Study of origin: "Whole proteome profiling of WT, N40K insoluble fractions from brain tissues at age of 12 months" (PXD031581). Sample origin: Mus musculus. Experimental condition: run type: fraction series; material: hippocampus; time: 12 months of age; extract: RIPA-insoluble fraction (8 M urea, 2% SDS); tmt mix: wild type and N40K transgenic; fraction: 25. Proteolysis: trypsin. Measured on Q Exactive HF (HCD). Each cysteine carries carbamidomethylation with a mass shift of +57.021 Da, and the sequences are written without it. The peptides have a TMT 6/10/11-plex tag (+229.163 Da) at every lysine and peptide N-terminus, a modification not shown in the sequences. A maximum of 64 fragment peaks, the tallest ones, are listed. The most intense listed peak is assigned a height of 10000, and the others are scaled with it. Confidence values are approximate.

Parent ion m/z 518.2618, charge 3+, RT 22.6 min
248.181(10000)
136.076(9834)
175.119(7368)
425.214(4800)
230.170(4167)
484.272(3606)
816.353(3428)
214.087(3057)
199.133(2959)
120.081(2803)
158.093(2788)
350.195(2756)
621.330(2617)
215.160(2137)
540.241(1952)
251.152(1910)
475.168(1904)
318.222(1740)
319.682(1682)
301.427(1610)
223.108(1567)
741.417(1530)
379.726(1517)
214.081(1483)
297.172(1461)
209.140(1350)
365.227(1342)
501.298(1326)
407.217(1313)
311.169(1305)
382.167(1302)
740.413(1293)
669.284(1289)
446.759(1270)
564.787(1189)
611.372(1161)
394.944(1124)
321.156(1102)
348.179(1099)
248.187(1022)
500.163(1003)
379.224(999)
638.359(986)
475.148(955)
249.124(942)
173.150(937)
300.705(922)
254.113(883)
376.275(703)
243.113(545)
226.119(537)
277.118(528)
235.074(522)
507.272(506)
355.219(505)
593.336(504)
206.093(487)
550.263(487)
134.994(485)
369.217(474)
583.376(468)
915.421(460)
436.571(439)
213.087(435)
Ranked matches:
1. RDHVFEDSYR (confident, 99%)
Chemical formula: C65[13C]4H102N19[15N]O21
Explained intensity: 50%
Backbone bonds with an ion: 7 of 9
Peaks accounted for:
248.181(10000) <none>
136.076(9834) <imm Y>
175.119(7368) <y1>
425.214(4800) <y3>
230.170(4167) <whole tag>
484.272(3606) <b2-NH3>
816.353(3428) <y6>
214.087(3057) <none>
199.133(2959) <none>
120.081(2803) <imm F>
158.093(2788) <y1-NH3>
350.195(2756) <none>
621.330(2617) <b3-NH3>
215.160(2137) <none>
540.241(1952) <y4>
251.152(1910) <b2++>
475.168(1904) <none>
318.222(1740) <none>
319.682(1682) <b3++>
301.427(1610) <none>
223.108(1567) <none>
741.417(1530) <none>
379.726(1517) <none>
214.081(1483) <none>
297.172(1461) <none>
209.140(1350) <none>
365.227(1342) <none>
501.298(1326) <b2>
407.217(1313) <none>
311.169(1305) <b3-NH3++>
382.167(1302) <none>
740.413(1293) <none>
669.284(1289) <y5>
446.759(1270) <none>
564.787(1189) <b7++>
611.372(1161) <none>
394.944(1124) <none>
321.156(1102) <y2-NH3>
348.179(1099) <none>
248.187(1022) <none>
500.163(1003) <none>
379.224(999) <none>
638.359(986) <b3>
475.148(955) <none>
249.124(942) <int FE-CO>
173.150(937) <none>
300.705(922) <none>
254.113(883) <none>
376.275(703) <none>
243.113(545) <none>
226.119(537) <none>
277.118(528) <int FE>
235.074(522) <none>
507.272(506) <b6++>
355.219(505) <none>
593.336(504) <none>
206.093(487) <none>
550.263(487) <none>
134.994(485) <none>
369.217(474) <b4++>
583.376(468) <none>
915.421(460) <y7>
436.571(439) <none>
213.087(435) <none>